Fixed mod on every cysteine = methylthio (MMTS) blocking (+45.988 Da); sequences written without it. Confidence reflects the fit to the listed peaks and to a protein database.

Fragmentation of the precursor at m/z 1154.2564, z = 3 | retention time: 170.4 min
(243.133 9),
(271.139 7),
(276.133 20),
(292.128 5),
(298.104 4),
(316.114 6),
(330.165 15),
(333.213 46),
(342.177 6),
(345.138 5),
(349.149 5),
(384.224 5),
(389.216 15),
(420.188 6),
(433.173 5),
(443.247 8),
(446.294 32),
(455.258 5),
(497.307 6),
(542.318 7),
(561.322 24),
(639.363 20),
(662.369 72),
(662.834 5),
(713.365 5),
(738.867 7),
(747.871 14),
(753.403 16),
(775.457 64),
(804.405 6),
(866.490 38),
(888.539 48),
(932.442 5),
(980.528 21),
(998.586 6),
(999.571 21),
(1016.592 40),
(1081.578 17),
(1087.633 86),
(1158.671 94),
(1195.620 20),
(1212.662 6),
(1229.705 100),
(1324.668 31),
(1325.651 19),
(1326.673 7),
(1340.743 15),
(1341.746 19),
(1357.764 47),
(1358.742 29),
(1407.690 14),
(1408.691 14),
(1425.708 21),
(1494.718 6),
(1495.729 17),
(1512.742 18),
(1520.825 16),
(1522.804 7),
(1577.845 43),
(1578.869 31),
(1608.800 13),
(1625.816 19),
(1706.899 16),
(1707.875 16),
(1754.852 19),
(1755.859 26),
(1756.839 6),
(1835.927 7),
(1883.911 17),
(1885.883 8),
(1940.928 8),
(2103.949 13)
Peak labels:
  333.213 y3 +VSK
  446.294 y4 +I
  561.322 y5 +D
  662.369 y6 +T
  775.457 y7 +I
  888.539 y8 +I
  1016.592 y9 +Q
  1087.633 y10 +A
  1158.671 y11 +A
  1229.705 y12 +A
  1357.764 y13 +Q
  1520.825 y14 +Y
  1577.845 y15 +G
  1706.899 y16 +E
  1835.927 y17 +E
  276.133 b2 +FQ
  389.216 b3 +I
  639.363 b5 +IH
  753.403 b6 +N
  866.490 b7 +I
  980.528 b8 +N
  1081.578 b9 +T
  1195.620 b10 +N
  1324.668 b11 +E
  662.834 b11++
  1425.708 b12 +T
  713.365 b12++
  1512.742 b13 +S
  1625.816 b14 +L
  1754.852 b15 +E
  1883.911 b16 +E
  1940.928 b17 +G
  998.586 y9-H2O
  999.571 y9-NH3
  1340.743 y13-NH3
  1407.690 b12-H2O
  1408.691 b12-NH3
  1494.718 b13-H2O
  1495.729 b13-NH3
  747.871 b13-H2O++
  1608.800 b14-NH3
  804.405 b14-H2O++
  243.133 internal LE
  271.139 internal QAA
  292.128 internal YQ
  298.104 internal EEG-H2O
  316.114 internal EEG
  330.165 internal SLE
  342.177 internal NIN
  345.138 internal TNE
  349.149 internal GYQ
  384.224 internal AAQI
  420.188 internal GYQA
  443.247 internal IITD
  1341.746 y13-NH3 13C
  1755.859 b15 13C
Hits:
  FQIIHNINTNETSLEEGYQAAAQIITDIVSK (prob. 99%)
Modifications: none; Chemical formula: C152H242N40O52; Theoretical neutral mass: 3459.7522 Da; Precursor mass error: -1.4 ppm; Matched intensity: 88%; Backbone bonds with an ion: 26 of 30; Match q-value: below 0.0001; Source protein: Anthranilate synthase component 1 (TRP2, P00899); Location: 172-202; Taxon: Saccharomyces cerevisiae; Neutral mass: 3459.747 Da

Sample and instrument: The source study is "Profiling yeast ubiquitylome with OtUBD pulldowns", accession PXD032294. Organism of origin: Saccharomyces cerevisiae. Conditions of this sample: material: whole cell lysate, affinity pulldown eluate; medium: YPD; time: mid-exponential phase. The enzyme used for digestion was trypsin. MS used: Q Exactive.